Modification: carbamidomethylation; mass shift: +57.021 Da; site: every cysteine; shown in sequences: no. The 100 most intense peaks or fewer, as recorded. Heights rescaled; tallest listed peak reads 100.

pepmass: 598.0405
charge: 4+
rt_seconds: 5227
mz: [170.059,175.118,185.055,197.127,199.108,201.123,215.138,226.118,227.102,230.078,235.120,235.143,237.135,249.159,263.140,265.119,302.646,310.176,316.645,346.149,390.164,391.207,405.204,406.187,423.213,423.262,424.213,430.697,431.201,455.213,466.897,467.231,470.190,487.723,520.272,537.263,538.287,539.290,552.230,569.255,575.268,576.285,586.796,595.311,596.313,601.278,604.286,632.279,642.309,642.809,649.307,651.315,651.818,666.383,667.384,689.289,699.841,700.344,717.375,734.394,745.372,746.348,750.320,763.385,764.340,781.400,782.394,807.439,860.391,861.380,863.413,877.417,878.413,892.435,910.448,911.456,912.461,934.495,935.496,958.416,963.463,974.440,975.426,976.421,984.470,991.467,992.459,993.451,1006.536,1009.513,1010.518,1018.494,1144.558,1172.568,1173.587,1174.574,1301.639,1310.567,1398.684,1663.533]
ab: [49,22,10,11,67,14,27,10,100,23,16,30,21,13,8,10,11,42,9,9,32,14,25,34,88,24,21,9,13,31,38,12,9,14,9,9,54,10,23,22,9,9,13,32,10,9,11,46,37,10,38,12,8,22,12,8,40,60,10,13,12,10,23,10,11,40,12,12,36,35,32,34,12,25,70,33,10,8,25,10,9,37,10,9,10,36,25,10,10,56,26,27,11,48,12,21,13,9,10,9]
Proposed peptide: WVHPEIDNPEYVEDKDLYK
Est. probability: 99%
Mods: none
Mass error: +2.3 ppm
Backbone bonds with an ion: 14 of 18
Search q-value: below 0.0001
Taxon: Mytilus edulis
Residues whose order the peaks leave open: W1-H3, I6-D7, Y18-K19
Fragment matches:
| m/z | ion |
|---|---|
| 310.176 | y2+ |
| 423.262 | y3+ |
| 538.287 | y4+ |
| 666.383 | y5+ |
| 781.400 | y6+ |
| 391.207 | y6++ |
| 910.448 | y7+ |
| 1009.513 | y8+ |
| 1172.568 | y9+ |
| 586.796 | y9++ |
| 1301.639 | y10+ |
| 651.315 | y10++ |
| 1398.684 | y11+ |
| 699.841 | y11++ |
| 466.897 | y11+++ |
| 423.213 | b3+ |
| 520.272 | b4+ |
| 649.307 | b5+ |
| 877.417 | b7+ |
| 991.467 | b8+ |
| 763.385 | y6-H2O+ |
| 892.435 | y7-H2O+ |
| 642.309 | y10-H2O++ |
| 405.204 | b3-H2O+ |
| 974.440 | b8-NH3+ |
| 487.723 | b8-NH3++ |
| 975.426 | b16-NH3++ |
| 963.463 | a8+ |
| 390.164 | int PEY |
| 455.213 | int PEID |
| 569.255 | int PEIDN |
| 424.213 | b3+ M+1 |
| 467.231 | y11+++ M+1 |
| 539.290 | y4+ M+1 |
| 642.809 | y10-H2O++ M+1 |
| 651.818 | y10++ M+1 |
| 667.384 | y5+ M+1 |
| 700.344 | y11++ M+1 |
| 878.413 | b7+ M+1 |
| 911.456 | y7+ M+1 |
| 912.461 | y7+ M+2 |
| 1010.518 | y8+ M+1 |

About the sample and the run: The origin of the sample is Mytilus edulis. Sample details: material: digestive gland mitochondria; extract: phosphoprotein enrichment; treatment: normoxic control. Proteins were cut into peptides with trypsin. Data were collected on Q Exactive.